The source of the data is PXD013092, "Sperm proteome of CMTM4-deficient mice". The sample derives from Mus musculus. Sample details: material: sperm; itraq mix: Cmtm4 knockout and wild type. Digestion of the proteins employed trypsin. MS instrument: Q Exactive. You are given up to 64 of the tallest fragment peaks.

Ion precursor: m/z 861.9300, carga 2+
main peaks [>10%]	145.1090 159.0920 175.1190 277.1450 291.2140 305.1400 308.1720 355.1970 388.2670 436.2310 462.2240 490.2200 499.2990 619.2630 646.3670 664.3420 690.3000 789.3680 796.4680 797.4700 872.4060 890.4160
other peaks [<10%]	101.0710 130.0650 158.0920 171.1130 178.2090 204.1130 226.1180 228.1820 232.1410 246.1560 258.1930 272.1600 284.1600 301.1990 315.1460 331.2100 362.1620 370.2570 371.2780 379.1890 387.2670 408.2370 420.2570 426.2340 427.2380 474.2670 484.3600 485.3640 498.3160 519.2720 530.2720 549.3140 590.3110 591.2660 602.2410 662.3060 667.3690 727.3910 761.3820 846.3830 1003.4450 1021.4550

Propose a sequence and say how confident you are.
1. [iTRAQ4plex]-C[Carbamidomethyl]GQEAVTMWQPK[iTRAQ4plex] (confidence 0.99)

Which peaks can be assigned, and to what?
mz,ion
101.0710,Imm-Q
145.1090,tag ion
159.0920,Imm-W
171.1130,int(AV)
226.1180,int(QP)
272.1600,int(AVT)
277.1450,a1
291.2140,y1
305.1400,b1
315.1460,int(WQ)
362.1620,b2
370.2570,y2-H2O
388.2670,y2
462.2240,a3
490.2200,b3
498.3160,y3-H2O
499.2990,y3-NH3
591.2660,a4
602.2410,b4-NH3
619.2630,b4
662.3060,a5
690.3000,b5
789.3680,b6
872.4060,b7-H2O
890.4160,b7
1003.4450,b8-H2O
1021.4550,b8